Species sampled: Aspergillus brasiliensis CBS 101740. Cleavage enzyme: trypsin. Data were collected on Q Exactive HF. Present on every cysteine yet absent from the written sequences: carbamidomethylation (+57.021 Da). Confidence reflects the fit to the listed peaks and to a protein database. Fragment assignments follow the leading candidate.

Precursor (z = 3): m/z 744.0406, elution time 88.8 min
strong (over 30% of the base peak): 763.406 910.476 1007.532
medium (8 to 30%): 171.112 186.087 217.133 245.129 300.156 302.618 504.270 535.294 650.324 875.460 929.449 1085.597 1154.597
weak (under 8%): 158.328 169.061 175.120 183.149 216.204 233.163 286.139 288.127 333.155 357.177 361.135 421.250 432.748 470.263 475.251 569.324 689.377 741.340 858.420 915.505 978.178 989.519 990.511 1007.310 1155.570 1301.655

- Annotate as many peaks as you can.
  * 175.12 = y(1)
* 421.25 = y(3)
* 535.29 = y(4)
* 650.32 = y(5)
* 763.41 = y(6)
* 910.48 = y(7)
* 1007.53 = y(8)
* 504.27 = y(8)^2
* 1154.60 = y(9)
* 1301.66 = y(10)
* 171.11 = b(2)
* 300.16 = b(3)
* 470.26 = b(5)
* 569.32 = b(6)
* 858.42 = b(9)
* 929.45 = b(10)
* 989.52 = y(8)-H2O
* 990.51 = y(8)-NH3
* 217.13 = int FP-CO
* 245.13 = int FP
* 286.14 = int GEV
* 357.18 = int GEVA
* 361.14 = int SSDA

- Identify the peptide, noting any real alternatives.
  {"LGEVAVSSDAFFPFIDNVFR": "near certain, 99%"}